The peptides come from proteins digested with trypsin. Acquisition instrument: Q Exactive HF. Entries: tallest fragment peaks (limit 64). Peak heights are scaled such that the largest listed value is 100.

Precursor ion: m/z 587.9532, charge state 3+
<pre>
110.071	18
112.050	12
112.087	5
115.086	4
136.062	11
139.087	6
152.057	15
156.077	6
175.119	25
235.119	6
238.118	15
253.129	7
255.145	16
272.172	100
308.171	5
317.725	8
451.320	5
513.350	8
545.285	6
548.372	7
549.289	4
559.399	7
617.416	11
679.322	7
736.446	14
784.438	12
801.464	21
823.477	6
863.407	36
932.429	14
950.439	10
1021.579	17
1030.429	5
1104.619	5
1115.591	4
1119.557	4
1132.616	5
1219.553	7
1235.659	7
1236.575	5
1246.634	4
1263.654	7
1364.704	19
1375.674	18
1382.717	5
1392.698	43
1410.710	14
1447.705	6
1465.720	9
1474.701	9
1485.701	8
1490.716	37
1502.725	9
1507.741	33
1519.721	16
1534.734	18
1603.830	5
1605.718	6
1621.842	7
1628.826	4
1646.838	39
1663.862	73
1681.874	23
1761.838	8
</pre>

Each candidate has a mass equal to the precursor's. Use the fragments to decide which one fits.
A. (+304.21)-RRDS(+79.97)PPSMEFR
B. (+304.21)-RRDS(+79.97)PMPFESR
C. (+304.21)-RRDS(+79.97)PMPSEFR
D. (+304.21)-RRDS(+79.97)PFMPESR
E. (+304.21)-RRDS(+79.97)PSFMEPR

E; (+304.21)-RRDS(+79.97)PSFMEPR. In terms of matched b and y ions, the counts are 3 for A, 3 for B, 3 for C, 3 for D and 5 for E.

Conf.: near certain
Annotation:
mz,ion
272.172,y2
1392.698,b9-H3PO4
863.407,y7
175.119,y1
801.464,b4-H3PO4
255.145,y2-NH3
932.429,y8-H3PO4
617.416,b2
1761.838,precursor
679.322,y5
1263.654,b8-H3PO4
112.087,imm R-NH3
1132.616,b7-H3PO4